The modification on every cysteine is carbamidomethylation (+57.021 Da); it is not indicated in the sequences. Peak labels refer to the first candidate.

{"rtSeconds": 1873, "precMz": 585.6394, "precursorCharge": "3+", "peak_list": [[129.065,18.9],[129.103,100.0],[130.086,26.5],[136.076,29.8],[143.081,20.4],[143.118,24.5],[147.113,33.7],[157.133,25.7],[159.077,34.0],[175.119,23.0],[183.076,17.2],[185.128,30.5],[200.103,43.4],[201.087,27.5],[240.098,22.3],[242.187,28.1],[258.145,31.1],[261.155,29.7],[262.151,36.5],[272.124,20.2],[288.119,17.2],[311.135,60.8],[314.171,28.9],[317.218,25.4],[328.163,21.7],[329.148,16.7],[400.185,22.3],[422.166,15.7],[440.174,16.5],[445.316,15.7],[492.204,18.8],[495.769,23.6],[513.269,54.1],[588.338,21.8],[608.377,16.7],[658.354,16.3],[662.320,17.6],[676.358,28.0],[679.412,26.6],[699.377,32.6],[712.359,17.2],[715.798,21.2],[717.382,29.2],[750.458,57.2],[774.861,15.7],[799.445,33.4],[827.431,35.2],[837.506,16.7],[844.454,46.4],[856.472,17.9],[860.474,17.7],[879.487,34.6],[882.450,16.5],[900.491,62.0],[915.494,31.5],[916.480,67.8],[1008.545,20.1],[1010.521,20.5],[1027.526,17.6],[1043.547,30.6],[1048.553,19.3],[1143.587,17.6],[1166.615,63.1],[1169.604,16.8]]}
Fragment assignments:
129.103  y1-H2O
130.086  y1-NH3
147.113  y1
157.133  a2
185.128  b2
258.145  y2-NH3
272.124  AEA internal
311.135  EAQ-H2O internal
314.171  b3
328.163  QAQ internal
329.148  EAQ internal
400.185  AEAQ internal
513.269  b5
588.338  y5
699.377  y6-NH3
712.359  b7
827.431  y7-NH3
844.454  y7
915.494  y8
1043.547  y9
Potential peptides:
#1 IAEAQAQQAQQEALQK, probability 0.99
Molecular formula: C73H123N23O27
Theoretical neutral mass: 1753.8959 Da
Precursor mass error: +0.3 ppm
Intensity explained: 37%
Bond coverage: 8 of 15
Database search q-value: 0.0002
From protein: Nascent polypeptide-associated complex subunit alpha (EGD2, Q5ANP2)
Protein's organism: Candida albicans
Neutral mass: 1753.896 Da
Order not shown by the fragments: I1-A2, A4-Q5, A6-Q7, E12-Q15

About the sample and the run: Sample: Candida albicans. Experimental condition: strain: T0; genotype: wild type; material: cells; medium: YPD; time: exponential phase (OD 1.0-1.5). Enzyme used for proteolysis: trypsin. Acquired on Q Exactive.